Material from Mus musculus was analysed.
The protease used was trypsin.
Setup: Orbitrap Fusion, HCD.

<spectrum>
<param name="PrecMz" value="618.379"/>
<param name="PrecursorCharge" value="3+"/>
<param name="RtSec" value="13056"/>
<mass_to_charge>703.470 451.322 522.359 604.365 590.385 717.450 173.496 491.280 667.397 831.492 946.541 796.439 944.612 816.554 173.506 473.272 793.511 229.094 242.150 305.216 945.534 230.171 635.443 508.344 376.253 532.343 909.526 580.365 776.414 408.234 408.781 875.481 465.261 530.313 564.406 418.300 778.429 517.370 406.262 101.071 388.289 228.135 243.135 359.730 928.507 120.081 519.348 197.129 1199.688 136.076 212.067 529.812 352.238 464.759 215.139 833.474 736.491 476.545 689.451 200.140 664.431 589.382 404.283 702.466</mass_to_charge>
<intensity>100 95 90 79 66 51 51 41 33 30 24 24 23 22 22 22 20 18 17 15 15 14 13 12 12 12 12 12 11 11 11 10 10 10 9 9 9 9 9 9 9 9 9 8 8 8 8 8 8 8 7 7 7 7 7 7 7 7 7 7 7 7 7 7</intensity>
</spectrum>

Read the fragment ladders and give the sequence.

The neutral mass calculated from the precursor m/z 618.379 and charge 3+ is 1852.115 Da.

y series, reading in from the C-terminus, initial value water plus a proton (19.018):
y1 451.322: +432.304 = K(+304.21)
y2 580.365: +129.043 = E
y3 667.397: +87.032 = S
y4 796.439: +129.042 = E
y5 909.526: +113.087 = L/I
MH+ - last y ion: 943.60 = unidentified residues

In the b series, reading runs from the N-terminus and begins at a proton (1.007):
b1 406.262: +405.255 = T with the terminal +304.21
b2 519.348: +113.086 = L/I
b3 590.385: +71.037 = A
b4 703.470: +113.085 = L/I
b5 816.554: +113.084 = L/I
b6 944.612: +128.058 = Q

The matched peptide reads [TMTpro]-TLAILQIESEK[TMTpro] and has a calculated mass of 1852.117 Da. The masses do not tell L from I, so that choice is not read from the ladders.

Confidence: near certain, 99%
Peaks accounted for: 101.071 (Imm-Q); 305.216 (whole tag); 406.262 (b1); 451.322 (y1); 519.348 (b2); 580.365 (y2); 590.385 (b3); 667.397 (y3); 703.470 (b4); 778.429 (y4-H2O); 796.439 (y4); 816.554 (b5); 909.526 (y5); 944.612 (b6)
Likely interfering peptide: [TMTpro]-ADLINNLGTIAK[TMTpro] [z=3] - 491.280 (b2); 522.359 (y2); 604.365 (b3); 635.443 (y3); 717.450 (b4); 736.491 (y4); 793.511 (y5); 831.492 (b5); 945.534 (b6)